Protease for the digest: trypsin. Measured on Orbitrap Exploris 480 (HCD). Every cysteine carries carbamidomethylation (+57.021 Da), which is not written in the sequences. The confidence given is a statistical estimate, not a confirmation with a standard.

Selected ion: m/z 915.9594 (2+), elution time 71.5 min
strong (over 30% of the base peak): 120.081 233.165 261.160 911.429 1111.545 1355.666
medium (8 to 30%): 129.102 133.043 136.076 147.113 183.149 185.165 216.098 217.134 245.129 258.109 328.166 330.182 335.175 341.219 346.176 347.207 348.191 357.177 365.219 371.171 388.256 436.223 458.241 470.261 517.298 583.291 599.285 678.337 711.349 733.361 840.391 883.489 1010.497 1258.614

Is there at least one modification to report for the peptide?
No, none.

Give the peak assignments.
147.113 → y1+ +K
335.175 → y3+ +GM
436.223 → y4+ +T
583.291 → y5+ +F
711.349 → y6+ +Q
840.391 → y7+ +E
911.429 → y8+ +A
1010.497 → y9+ +V
1111.545 → y10+ +T
1258.614 → y11+ +F
1355.666 → y12+ +P
678.337 → y12++
261.160 → b2+ +FL
348.191 → b3+ +S
129.102 → y1-H2O+
733.361 → y13-H2O++
330.182 → b3-H2O+
458.241 → b4-H2O+
233.165 → a2+
216.098 → internal SQ
217.134 → internal PF-CO
245.129 → internal PF
258.109 → internal EQ
328.166 → internal PFT-H2O
346.176 → internal PFT
120.081 → Imm-F

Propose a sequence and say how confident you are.
FLSQPFTVAEQFTGMK, probability 0.99

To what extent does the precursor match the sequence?
A theoretical m/z of 915.9584 puts the error at +1.1 ppm.

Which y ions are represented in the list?
y1, y3, y4, y5, y6, y7, y8, y9, y10, y11 and y12.

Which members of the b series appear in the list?
b2 and b3.